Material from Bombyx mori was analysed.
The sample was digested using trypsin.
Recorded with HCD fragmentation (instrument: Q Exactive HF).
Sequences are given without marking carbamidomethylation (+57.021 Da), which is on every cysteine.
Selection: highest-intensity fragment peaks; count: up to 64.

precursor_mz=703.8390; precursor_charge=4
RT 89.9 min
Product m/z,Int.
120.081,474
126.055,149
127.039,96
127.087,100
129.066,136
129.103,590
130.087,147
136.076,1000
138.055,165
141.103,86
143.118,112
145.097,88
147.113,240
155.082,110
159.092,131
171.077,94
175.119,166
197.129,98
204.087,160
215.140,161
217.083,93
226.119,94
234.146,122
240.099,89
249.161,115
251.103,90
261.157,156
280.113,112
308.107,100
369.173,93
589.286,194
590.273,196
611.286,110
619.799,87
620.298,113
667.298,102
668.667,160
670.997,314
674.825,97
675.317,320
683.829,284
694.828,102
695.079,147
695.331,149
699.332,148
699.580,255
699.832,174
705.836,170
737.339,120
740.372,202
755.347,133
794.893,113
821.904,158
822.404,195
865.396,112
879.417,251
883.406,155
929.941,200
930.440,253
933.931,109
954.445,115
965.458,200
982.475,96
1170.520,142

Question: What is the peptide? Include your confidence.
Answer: EINHNFQATDYIQQQNNDHLQNK
Probability correct: 99%

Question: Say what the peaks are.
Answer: 120.081 = imm F, 129.103 = y1-H2O, 130.087 = y1-NH3, 136.076 = imm Y, 147.113 = y1, 215.140 = a2, 217.083 = TD internal, 261.157 = y2, 369.173 = b6-H2O(2+), 590.273 = b5-H2O, 611.286 = y10-NH3(2+), 619.799 = y10(2+), 620.298 = y15(3+), 667.298 = b11(2+), 674.825 = y11-H2O(2+), 675.317 = y11-NH3(2+), 683.829 = y11(2+), 699.332 = precursor-H2O(4+), 699.580 = precursor-NH3(4+), 699.832 = precursor-NH3(4+) 13C, 737.339 = b6-H2O, 740.372 = y12(2+), 755.347 = b6, 821.904 = y13(2+), 822.404 = y13(2+) 13C, 865.396 = b7-H2O, 879.417 = y14(2+), 883.406 = b7, 929.941 = y15(2+), 930.440 = y15(2+) 13C, 954.445 = b8, 965.458 = y16(2+), 982.475 = y8, 1170.520 = b10

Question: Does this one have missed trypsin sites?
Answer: Missed sites: 0.

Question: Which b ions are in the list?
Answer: b6, b7, b8, b10 and b11.

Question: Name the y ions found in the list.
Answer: y1, y2, y8, y10, y11, y12, y13, y14, y15 and y16.